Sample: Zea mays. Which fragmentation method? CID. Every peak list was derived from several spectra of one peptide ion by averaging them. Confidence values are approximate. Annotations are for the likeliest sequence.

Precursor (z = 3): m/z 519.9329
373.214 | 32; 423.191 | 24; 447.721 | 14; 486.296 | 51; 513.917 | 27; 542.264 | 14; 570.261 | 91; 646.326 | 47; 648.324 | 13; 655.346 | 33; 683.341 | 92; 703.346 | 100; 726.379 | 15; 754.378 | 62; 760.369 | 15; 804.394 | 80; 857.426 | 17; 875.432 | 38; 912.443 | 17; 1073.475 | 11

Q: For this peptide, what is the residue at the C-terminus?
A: Arginine (R).

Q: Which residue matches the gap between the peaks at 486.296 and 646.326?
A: The spacing comes out at 160.030. That corresponds to cysteine (C) with carbamidomethylation, residue mass 160.031.

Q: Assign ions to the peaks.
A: [(373.214, "y3"), (423.191, "b4"), (447.721, "b9-H2O 2+"), (486.296, "y4"), (513.917, "precursor-H2O 3+"), (542.264, "a5"), (570.261, "b5"), (646.326, "y5"), (655.346, "a6"), (683.341, "b6"), (703.346, "y6"), (726.379, "a7"), (754.378, "b7"), (804.394, "y7"), (857.426, "y8-H2O"), (875.432, "y8"), (912.443, "b9")]

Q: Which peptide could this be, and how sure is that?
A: HLGDFLATGC[+57.0215]ITPR (prob. 99%)

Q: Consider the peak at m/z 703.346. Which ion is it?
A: Ion: y6. m/z: 703.346. Corresponds to the last 6 residues (GCITPR), charge 1+.

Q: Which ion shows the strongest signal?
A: The ion y6 gives the peak at m/z 703.346; it corresponds to the last 6 residues (GCITPR), charge 1+.